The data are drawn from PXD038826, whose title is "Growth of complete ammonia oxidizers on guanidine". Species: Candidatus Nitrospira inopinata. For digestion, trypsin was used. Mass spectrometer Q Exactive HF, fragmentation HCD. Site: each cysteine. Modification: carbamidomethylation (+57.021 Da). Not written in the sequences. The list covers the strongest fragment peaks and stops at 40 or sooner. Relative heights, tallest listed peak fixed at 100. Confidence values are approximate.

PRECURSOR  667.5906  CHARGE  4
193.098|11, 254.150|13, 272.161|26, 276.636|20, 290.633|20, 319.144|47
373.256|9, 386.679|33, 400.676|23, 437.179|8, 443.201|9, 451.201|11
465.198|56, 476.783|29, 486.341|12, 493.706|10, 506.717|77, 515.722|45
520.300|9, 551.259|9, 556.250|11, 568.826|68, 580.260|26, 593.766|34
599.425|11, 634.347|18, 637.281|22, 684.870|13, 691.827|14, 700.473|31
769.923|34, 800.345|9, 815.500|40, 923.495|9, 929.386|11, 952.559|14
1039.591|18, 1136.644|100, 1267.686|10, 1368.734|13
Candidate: (+43.01)-DRQHGYETVGITMPSHDTIIVVR (90%)
Modified residues: carbamylation on the N-terminus
Formula: C114H183N35O37S
Mass error: +3.7 ppm
Cleavages seen: 18 of 22
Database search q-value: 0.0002
Source protein: EfeO-type cupredoxin-like domain-containing protein (NITINOP_0638, A0A0S4KQI3)
Protein's organism: Candidatus Nitrospira
Neutral mass: 2666.333 Da
Identified fragments:
373.256,y3
486.341,y4
599.425,y5
700.473,y6
815.500,y7
952.559,y8
476.783,y8++
1039.591,y9
520.300,y9++
1136.644,y10
568.826,y10++
1267.686,y11
634.347,y11++
1368.734,y12
684.870,y12++
769.923,y14++
443.201,b3
580.260,b4
290.633,b4++
637.281,b5
319.144,b5++
800.345,b6
400.676,b6++
929.386,b7
465.198,b7++
515.722,b8++
593.766,b10++
506.717,b8-H2O++
556.250,b9-H2O++
691.827,b12-H2O++
254.150,GIT-H2O internal
272.161,GIT internal
437.179,PSHD internal